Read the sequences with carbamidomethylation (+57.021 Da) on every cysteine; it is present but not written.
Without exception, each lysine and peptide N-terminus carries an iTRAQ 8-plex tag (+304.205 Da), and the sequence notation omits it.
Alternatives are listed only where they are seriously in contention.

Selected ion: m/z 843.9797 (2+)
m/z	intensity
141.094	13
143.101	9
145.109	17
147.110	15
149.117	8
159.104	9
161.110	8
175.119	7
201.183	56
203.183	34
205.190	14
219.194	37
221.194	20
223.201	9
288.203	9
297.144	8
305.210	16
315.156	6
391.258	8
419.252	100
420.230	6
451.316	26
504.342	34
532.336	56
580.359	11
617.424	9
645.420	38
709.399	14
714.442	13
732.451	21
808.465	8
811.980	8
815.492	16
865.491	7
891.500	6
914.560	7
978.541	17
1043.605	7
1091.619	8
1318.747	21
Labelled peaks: 305.210 cleaved tag, 391.258 a_1, 419.252 b_1, 451.316 y_1, 504.342 a_2, 532.336 b_2, 580.359 y_2, 617.424 a_3, 645.420 b_3, 709.399 y_3, 714.442 b_4-H2O, 732.451 b_4, 808.465 y_4, 811.980 precursor-CH4SO++, 815.492 b_5-CH4SO, 891.500 y_5-CH4SO, 914.560 b_6-CH4SO, 978.541 y_6-CH4SO, 1091.619 y_7-CH4SO
Leading candidate: NLLSM[+15.9949]VEEK
Confidence: 99%
Runners-up: -
Modifications: oxidation on M5
Monoisotopic mass: 1685.9483 Da
Intensity explained: 57%
Bond coverage: 8 of 8
Source protein: Transmembrane protein (PHATRDRAFT_46395, B7G128)
Protein's organism: Phaeodactylum tricornutum
Precursor neutral mass: 1685.945 Da

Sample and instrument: The specimen is from Phaeodactylum tricornutum. Recorded for this sample: material: cells. Digest: trypsin. Spectra were acquired on LTQ Orbitrap Velos.